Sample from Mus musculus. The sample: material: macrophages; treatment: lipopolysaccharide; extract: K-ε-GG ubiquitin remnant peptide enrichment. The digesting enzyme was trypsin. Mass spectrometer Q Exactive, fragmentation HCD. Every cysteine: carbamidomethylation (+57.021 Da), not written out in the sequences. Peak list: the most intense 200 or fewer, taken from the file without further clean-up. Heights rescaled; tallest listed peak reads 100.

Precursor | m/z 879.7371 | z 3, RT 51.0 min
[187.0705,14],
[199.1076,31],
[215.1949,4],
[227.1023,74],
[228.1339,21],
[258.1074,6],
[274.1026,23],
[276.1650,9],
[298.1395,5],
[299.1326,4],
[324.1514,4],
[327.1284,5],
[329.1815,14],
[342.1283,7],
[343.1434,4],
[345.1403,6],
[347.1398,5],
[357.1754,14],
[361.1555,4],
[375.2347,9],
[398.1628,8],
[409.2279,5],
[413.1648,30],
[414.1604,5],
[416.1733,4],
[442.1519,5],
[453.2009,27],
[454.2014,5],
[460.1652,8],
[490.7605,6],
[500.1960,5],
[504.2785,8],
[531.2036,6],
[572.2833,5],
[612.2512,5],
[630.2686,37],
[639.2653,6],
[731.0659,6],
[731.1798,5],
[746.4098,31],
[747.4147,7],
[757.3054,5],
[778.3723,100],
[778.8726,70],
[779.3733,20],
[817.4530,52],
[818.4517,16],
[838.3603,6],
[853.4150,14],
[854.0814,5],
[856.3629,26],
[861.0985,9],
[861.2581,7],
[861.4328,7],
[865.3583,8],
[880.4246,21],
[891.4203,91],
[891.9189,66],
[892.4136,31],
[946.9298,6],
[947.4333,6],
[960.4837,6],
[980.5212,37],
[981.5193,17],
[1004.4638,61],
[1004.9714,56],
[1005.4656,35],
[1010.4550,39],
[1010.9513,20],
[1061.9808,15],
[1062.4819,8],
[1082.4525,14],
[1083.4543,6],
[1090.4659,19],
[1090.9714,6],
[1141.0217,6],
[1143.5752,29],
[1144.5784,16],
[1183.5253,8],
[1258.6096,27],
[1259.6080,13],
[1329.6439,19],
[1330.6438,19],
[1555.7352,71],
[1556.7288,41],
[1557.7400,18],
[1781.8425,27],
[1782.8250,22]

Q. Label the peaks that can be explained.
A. 276.1650 = y2; 375.2347 = y3; 504.2785 = y4; 746.4098 = y5; 817.4530 = y6; 409.2279 = y6(2+); 980.5212 = y7; 490.7605 = y7(2+); 1143.5752 = y8; 572.2833 = y8(2+); 1258.6096 = y9; 1329.6439 = y10; 1555.7352 = y12; 778.3723 = y12(2+); 1781.8425 = y14; 891.4203 = y14(2+); 1004.4638 = y16(2+); 1061.9808 = y17(2+); 1141.0217 = y19(2+); 228.1339 = b3; 357.1754 = b4; 630.2686 = b7; 856.3629 = b9; 1082.4525 = b11; 946.9298 = y15-H2O(2+); 612.2512 = b7-H2O; 838.3603 = b9-H2O; 329.1815 = a4; 187.0705 = GE internal; 199.1076 = PE-CO internal; 227.1023 = PE internal; 258.1074 = AGE internal; 274.1026 = GES internal; 298.1395 = PEA internal; 342.1283 = DPE internal; 345.1403 = AGES internal; 413.1648 = ADPE internal; 639.2653 = PEPEAD internal; 747.4147 = y5+i; 778.8726 = y12(2+)+i; 779.3733 = y12(2+)+2i; 818.4517 = y6+i; 891.9189 = y14(2+)+i; 892.4136 = y14(2+)+2i; 947.4333 = y15-H2O(2+)+i; 981.5193 = y7+i; 1004.9714 = y16(2+)+i; 1005.4656 = y16(2+)+2i; 1062.4819 = y17(2+)+i; 1083.4543 = b11+i; 1144.5784 = y8+i; 1259.6080 = y9+i; 1330.6438 = y10+i; 1556.7288 = y12+i; 1557.7400 = y12+2i

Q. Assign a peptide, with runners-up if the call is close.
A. VAGESADPEPEPEADYYAK(gg)EVTR
Confidence in the match: 99%
Competing matches: n/a

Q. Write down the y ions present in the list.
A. y2, y3, y4, y5, y6, y7, y8, y9, y10, y12, y14, y16, y17 and y19.

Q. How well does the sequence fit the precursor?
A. We calculate m/z 879.7365, so the error is +0.6 ppm.

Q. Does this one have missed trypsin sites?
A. Count: 0.

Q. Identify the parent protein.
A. Transforming growth factor beta-1 proprotein (Tgfb1, P04202), residues 88 to 110.